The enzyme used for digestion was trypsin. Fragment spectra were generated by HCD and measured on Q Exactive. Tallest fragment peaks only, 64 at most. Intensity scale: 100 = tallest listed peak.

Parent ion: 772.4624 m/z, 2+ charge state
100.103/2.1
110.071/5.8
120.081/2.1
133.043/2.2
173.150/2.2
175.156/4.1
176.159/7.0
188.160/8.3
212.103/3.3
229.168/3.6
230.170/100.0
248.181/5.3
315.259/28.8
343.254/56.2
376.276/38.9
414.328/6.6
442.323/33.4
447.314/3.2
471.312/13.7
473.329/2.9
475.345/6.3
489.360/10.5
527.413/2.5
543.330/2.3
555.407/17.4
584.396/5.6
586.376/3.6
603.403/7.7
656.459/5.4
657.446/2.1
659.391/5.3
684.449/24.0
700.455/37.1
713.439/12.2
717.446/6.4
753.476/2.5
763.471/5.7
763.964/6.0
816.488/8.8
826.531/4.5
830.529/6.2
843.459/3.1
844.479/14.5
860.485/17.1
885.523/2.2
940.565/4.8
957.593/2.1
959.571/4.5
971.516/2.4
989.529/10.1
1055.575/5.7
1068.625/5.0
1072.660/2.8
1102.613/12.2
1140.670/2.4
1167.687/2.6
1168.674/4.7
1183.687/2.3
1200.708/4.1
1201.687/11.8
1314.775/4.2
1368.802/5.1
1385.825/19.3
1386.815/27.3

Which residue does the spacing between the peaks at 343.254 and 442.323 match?
The observed gap, 99.069, agrees with the residue mass of valine (V), 99.068.

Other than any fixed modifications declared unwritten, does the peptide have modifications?
Yes. Modification list: a TMT 6/10/11-plex tag on the N-terminus, carbamidomethylation on C5 and a TMT 6/10/11-plex tag on K9.

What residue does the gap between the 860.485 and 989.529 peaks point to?
Taking the difference yields 129.044, in agreement with glutamate (E), residue mass 129.043.

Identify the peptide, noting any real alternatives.
(tmt)-LVLEC(cam)PNLK(tmt) [good, 90%]

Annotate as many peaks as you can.
y1 +K(tmt) 376.28 | y2 +L 489.36 | y3 +N 603.40 | y4 +P 700.46 | y5 +C(cam) 860.49 | y6 +E 989.53 | y7 +L 1102.61 | y8 +V 1201.69 | b1 +(tmt)-L 343.25 | b2 +V 442.32 | b3 +L 555.41 | b4 +E 684.45 | b5 +C(cam) 844.48 | b7 +PN 1055.58 | y3-NH3 586.38 | y5-NH3 843.46 | y6-H2O 971.52 | a1 315.26 | a2 414.33 | a3 527.41 | a4 656.46 | a5 816.49 | PN internal 212.10 | C(cam) immonium 133.04 | tag ion 230.17

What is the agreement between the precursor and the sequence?
Theoretical m/z 772.4677; mass error -6.9 ppm.

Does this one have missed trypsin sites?
Missed sites: 0.